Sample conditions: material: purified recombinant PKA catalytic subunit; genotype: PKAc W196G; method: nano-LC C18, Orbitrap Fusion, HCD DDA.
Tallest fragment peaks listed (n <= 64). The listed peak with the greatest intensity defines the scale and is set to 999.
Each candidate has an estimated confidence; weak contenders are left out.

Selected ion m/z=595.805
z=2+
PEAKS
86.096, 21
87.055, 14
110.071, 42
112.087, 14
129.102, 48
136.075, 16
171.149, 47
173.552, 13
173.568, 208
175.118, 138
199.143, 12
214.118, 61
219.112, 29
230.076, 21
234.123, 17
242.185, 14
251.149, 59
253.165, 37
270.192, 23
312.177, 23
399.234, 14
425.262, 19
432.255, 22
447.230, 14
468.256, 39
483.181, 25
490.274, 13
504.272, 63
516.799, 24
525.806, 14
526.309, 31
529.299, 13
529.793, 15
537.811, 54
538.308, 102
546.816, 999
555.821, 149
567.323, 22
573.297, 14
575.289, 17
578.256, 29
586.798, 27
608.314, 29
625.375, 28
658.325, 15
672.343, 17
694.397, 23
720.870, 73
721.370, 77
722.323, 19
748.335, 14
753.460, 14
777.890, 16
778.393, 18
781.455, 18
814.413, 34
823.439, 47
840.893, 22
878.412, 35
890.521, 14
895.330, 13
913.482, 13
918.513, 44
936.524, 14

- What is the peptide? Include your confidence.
  IRES[Phospho]VTIHR [99%]

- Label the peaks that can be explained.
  {"175.118": "y1", "312.177": "y2", "425.262": "y3", "526.309": "y4", "625.375": "y5", "270.192": "b2", "399.234": "b3", "694.397": "y6-H3PO4", "823.439": "y7-H3PO4", "490.274": "y8-H3PO4++", "253.165": "b2-NH3", "468.256": "b4-H3PO4", "567.323": "b5-H3PO4", "748.335": "b6-H2O", "781.455": "b7-H3PO4", "918.513": "b8-H3PO4", "546.816": "prec-H3PO4++", "586.798": "prec-H2O++", "251.149": "IH internal", "86.096": "imm(L/I)", "110.071": "imm(H)", "112.087": "imm(R-NH3)"}

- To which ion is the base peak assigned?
  The signal at m/z 546.816 is annotated prec-H3PO4++: the whole peptide after loss of phosphoric acid.

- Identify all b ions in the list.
  b2 and b3.

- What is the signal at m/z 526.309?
  The peak at m/z 526.309 is the ion y4, which here means the last 4 residues (TIHR), charge 1+.

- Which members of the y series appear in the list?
  y1, y2, y3, y4 and y5.